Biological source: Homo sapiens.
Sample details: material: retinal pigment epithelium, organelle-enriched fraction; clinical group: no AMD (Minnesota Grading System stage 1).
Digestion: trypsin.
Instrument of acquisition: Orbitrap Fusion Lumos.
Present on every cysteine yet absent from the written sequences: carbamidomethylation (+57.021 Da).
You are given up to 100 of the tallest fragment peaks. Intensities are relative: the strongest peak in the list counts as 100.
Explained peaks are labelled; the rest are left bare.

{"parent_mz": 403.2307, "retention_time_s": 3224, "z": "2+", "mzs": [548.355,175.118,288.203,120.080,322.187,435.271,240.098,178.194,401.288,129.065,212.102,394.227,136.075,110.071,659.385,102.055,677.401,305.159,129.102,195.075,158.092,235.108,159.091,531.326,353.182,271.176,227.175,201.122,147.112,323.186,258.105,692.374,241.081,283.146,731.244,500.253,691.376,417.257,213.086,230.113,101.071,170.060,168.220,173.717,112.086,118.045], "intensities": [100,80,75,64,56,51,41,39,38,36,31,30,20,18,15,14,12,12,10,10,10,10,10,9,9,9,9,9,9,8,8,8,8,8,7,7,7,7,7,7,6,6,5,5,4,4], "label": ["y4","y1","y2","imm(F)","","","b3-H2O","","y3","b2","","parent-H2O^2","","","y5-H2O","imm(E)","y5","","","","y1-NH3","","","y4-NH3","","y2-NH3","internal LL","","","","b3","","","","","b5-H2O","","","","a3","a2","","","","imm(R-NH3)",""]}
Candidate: GAEFLLR
Confidence in the match: 99%
Not ruled out: none
Molecular formula: C37H60N10O10 | Intensity explained: 61% | Backbone bonds with an ion: 5 of 6 | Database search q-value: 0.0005 | From protein: Voltage-dependent calcium channel gamma-6 subunit (CACNG6, Q9BXT2) | Residues: 166-172 | Observed mass: 804.447 Da